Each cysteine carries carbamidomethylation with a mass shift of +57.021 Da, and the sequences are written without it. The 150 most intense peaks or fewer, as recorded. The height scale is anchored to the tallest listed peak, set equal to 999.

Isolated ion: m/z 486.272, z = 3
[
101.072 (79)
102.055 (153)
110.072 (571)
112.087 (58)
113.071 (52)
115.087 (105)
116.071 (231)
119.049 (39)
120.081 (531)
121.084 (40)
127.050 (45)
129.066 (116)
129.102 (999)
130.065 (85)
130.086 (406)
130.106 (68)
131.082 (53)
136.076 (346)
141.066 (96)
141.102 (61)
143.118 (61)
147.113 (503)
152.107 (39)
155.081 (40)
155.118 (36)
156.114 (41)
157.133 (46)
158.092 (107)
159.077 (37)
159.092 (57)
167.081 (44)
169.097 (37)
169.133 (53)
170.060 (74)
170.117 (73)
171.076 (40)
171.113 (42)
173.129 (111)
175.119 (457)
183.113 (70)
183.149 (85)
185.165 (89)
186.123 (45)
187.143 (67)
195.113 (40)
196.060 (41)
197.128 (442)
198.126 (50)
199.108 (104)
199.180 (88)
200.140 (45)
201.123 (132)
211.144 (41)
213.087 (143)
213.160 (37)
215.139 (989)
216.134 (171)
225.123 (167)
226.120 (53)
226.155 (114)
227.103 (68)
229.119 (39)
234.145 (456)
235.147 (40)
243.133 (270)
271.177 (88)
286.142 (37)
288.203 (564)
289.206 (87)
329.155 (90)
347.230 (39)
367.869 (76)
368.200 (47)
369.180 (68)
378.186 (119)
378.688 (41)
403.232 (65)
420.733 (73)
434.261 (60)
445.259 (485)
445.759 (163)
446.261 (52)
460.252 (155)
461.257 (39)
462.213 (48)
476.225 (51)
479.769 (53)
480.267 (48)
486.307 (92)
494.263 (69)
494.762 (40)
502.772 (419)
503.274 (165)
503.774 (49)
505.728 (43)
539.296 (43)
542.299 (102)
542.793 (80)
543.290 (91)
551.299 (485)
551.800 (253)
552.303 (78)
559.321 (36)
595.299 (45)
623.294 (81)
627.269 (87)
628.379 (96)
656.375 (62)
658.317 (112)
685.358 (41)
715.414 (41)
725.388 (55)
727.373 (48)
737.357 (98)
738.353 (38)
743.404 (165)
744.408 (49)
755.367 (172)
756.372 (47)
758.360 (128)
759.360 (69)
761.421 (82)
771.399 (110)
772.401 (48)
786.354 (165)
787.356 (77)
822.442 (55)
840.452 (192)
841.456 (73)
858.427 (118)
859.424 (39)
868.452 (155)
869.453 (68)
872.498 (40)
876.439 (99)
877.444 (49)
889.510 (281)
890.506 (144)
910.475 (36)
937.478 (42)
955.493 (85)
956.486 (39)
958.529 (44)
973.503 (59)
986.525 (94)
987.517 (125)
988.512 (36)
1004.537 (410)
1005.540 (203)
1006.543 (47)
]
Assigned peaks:
147.11	y(1)
234.15	y(2)
347.23	y(3)
434.26	y(4)
889.51	y(8)
445.26	y(8)^2+
1004.54	y(9)
502.77	y(9)^2+
551.30	y(10)^2+
367.87	y(10)^3+
243.13	b(2)
129.10	y(1)-H2O
130.09	y(1)-NH3
216.13	y(2)-H2O
986.53	y(9)-H2O
987.52	y(9)-NH3
494.26	y(9)-NH3^2+
542.30	y(10)-H2O^2+
225.12	b(2)-H2O
102.06	a(1)
215.14	a(2)
286.14	int N(deam)GL
539.30	int PN(deam)GLR
112.09	immonium R-NH3
130.11	y(1)-H2O iso1
235.15	y(2) iso1
368.20	y(10)^3+ iso1
445.76	y(8)^2+ iso1
446.26	y(8)^2+ iso2
494.76	y(9)-NH3^2+ iso1
503.27	y(9)^2+ iso1
503.77	y(9)^2+ iso2
551.80	y(10)^2+ iso1
552.30	y(10)^2+ iso2
890.51	y(8) iso1
988.51	y(9)-NH3 iso1
1005.54	y(9) iso1
1006.54	y(9) iso2
Plausible peptides:
1. ELLPN(deam)GLRESISK (prob. 0.99)
Formula: C63H109N17O22
Calculated monoisotopic mass: 1455.7933 Da
Explained intensity: 44%
Backbone bonds with an ion: 8 of 12
Source protein: Importin-9 (IPO9, Q96P70)
Position in protein: 111-123
Taxon: Homo sapiens
Observed mass: 1455.794 Da
Residues the ladder does not order: E1-L2, G6-E9

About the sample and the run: The origin of the sample is Homo sapiens. Systematic proteome study of the inflammatory response of primary human endothelial cells and fibroblasts stimulated with interleukin 1-beta, with cells fractionated into secreted, cytoplasmic and nuclear proteins. This dataset holds the cytoplasmic fraction of stimulated umbilical vein endothelial cells only; unstimulated controls are in a separate dataset. Experimental condition: strain: HUVEC (primary human umbilical vein endothelial cells); material: endothelial cells; treatment: interleukin 1-beta; extract: cytoplasmic fraction; method: Q Exactive, data-dependent acquisition, label-free. The digestion used trypsin. Fragmentation used: HCD.